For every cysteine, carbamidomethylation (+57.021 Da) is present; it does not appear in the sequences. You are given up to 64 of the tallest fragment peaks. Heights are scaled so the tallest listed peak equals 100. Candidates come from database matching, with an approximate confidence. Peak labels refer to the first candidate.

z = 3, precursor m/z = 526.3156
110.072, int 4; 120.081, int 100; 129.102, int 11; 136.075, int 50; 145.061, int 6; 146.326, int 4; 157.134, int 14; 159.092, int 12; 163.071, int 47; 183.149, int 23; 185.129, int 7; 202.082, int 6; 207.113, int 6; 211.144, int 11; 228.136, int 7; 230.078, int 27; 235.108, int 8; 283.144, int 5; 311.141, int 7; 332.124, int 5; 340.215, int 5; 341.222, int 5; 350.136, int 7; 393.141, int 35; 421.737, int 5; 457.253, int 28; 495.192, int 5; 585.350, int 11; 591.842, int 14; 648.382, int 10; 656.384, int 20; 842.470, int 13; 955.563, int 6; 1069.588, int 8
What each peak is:
y4: 457.253
y5 +K: 585.350
y6 +A: 656.384
y7 +W: 842.470
y7 2+: 421.737
y8 +L: 955.563
y9 +N: 1069.588
y10 2+ +L: 591.842
y11 2+ +L: 648.382
b2 +LA: 185.129
a2: 157.134
LLN internal: 341.222
imm. W: 159.092
Top hit: LAPLLNLWAKPQGR - 99%
Share of listed intensity explained: 29%
Cleavages seen: 9 of 13
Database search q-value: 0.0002
Protein: Sex hormone-binding globulin (SHBG, P04278)
Protein's organism: Homo sapiens
Observed mass: 1575.925 Da
Order not shown by the fragments: L1-A2, P11-R14

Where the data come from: The sample was prepared from Homo sapiens. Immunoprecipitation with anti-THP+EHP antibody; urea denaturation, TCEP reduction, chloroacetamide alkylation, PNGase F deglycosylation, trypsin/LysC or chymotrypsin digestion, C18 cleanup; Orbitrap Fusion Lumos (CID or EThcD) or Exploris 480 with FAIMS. Experimental condition: material: urine; method: Orbitrap Exploris 480, FAIMS 3 compensation voltages, 180 min gradient. For digestion, trypsin was used. Fragmentation | HCD.